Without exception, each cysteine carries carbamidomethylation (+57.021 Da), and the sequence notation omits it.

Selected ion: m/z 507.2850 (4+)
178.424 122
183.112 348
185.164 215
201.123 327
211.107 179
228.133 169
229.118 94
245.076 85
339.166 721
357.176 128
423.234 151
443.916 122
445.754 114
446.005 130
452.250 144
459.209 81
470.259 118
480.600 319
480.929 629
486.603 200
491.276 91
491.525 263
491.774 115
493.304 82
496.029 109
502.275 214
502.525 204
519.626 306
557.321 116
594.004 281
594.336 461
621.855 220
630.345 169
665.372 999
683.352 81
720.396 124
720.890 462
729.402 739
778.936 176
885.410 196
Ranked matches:
#1 EVQLVQSGAEVKKPGESLK: 90%
Formula: C88H152N24O30; Calculated monoisotopic mass: 2025.1106 Da; Error: +0.1 ppm; Matched intensity: 57%; Cleavages seen: 8 of 18; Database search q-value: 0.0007; Source protein: Immunoglobulin heavy variable 5-51 (IGHV5-51, A0A0C4DH38); Residues: 20-38
Matched peaks:
a2	201.123
b2-H2O	211.107
internal-VQ	228.133
b2	229.118
b3-H2O	339.166
b3	357.176
y13+++	443.916
b4-H2O	452.250
b4	470.259
y14+++	486.603
y9++	493.304
y15+++	519.626
y16+++	557.321
y12++	621.855
y6	630.345
y13++	665.372
y14-H2O++	720.396
y14-NH3++	720.890
y14++	729.402
y15++	778.936

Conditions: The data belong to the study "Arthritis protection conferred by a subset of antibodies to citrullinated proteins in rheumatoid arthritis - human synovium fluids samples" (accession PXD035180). This sample is of Homo sapiens origin. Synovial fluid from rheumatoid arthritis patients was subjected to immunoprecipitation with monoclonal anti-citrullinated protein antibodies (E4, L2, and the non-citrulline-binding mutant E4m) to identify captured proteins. Conditions of this sample: material: synovial fluid, immunoprecipitated; clinical group: rheumatoid arthritis. The protease here was trypsin. Mass spectrometer Orbitrap Fusion Lumos, fragmentation HCD.